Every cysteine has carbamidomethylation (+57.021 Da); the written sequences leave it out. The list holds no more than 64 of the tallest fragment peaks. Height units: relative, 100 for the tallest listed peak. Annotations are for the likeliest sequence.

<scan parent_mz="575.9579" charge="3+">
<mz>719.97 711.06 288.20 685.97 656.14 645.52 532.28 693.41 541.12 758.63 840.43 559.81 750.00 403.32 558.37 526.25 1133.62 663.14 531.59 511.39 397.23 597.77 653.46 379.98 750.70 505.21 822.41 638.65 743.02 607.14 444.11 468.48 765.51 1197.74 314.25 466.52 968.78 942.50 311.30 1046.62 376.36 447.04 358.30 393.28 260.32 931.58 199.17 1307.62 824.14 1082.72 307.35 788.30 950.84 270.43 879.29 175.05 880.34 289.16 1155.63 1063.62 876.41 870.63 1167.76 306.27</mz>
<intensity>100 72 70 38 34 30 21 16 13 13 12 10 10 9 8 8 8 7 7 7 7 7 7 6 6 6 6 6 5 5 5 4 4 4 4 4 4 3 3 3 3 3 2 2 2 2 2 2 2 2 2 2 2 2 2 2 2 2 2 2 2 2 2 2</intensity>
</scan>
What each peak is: y2 +LR (288.20); y3 +D (403.32); y4 +E (532.28); y5 +I (645.52); y6 +I (758.63); y6(2+) (379.98); y7(2+) +K (444.11); y11(2+) (711.06); b2 +DW[+3.9949] (306.27); b3 +S (393.28); b5 +HY (693.41); b6 +F (840.43); b8(2+) +KI (541.12); b11(2+) +IED (719.97); b6-18 (822.41); b10-18(2+) (653.46)
Match: DW[+3.9949]SHYFKIIEDLR - probable
Mods: oxidation to kynurenine on W2; Elemental formula: C80H116N20O23; Monoisotopic mass: 1724.8522 Da; Error: -0.2 ppm; Matched intensity: 60%; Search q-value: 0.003; Protein match: Keratin, type I cytoskeletal 18 (KRT18, P05783); Organism: Homo sapiens; Stretches of unproven order: D1-W2, H4-Y5, L12-R13

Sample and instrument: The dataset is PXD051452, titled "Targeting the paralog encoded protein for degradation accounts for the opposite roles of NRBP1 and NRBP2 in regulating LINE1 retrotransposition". The sample was taken from Homo sapiens. Enzyme used for proteolysis: trypsin. Fragment tolerance: 0.5 m/z.